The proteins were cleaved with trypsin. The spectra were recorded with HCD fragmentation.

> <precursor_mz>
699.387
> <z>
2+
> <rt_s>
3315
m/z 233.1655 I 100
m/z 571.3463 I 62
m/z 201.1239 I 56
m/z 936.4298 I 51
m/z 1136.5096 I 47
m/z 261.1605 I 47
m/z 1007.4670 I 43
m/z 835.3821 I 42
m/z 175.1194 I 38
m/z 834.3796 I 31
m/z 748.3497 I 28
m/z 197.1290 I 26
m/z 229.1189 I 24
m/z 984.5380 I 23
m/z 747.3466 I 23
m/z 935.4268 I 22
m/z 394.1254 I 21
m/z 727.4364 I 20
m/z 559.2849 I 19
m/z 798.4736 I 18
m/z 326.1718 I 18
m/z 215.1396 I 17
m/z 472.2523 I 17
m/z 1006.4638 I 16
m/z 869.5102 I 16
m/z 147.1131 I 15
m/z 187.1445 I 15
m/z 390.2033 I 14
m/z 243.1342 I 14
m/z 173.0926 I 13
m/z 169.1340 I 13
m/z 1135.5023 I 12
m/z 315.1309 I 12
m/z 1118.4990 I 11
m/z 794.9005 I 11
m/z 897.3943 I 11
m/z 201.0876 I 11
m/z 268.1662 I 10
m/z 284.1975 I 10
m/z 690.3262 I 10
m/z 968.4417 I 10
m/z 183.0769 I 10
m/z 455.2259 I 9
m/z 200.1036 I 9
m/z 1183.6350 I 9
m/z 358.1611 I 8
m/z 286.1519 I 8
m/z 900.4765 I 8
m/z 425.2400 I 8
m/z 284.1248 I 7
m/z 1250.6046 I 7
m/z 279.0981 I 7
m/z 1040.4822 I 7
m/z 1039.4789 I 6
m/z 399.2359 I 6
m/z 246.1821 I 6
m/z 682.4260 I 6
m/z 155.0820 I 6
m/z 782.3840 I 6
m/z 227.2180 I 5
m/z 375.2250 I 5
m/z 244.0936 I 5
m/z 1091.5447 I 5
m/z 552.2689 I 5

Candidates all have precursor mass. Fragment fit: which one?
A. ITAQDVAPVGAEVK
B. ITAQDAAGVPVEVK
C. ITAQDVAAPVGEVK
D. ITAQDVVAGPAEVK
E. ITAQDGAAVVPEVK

Answer: B, ITAQDAAGVPVEVK. Totals of matched b and y ions: 7 for A, 10 for B, 7 for C, 7 for D and 8 for E.

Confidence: secure, 99%
Assigned peaks: 147.1131 is y1, 187.1445 is a2, 197.1290 is b2-H2O, 200.1036 is int(AAG), 215.1396 is b2, 246.1821 is y2, 268.1662 is b3-H2O, 315.1309 is int(AQD), 326.1718 is int(PVE), 375.2250 is y3, 425.2400 is int(VPVE), 571.3463 is y5, 727.4364 is y7, 798.4736 is y8, 869.5102 is y9, 984.5380 is y10, 1183.6350 is y12
Apparently also in the isolation window: FLEATSGMSPAER, 2+, precursor 698.33. Ions: 175.1194 is y1, 261.1605 is b2, 390.2033 is b3, 472.2523 is y4, 559.2849 is y5, 690.3262 is y6, 747.3466 is y7, 834.3796 is y8, 935.4268 is y9, 1006.4638 is y10, 1135.5023 is y11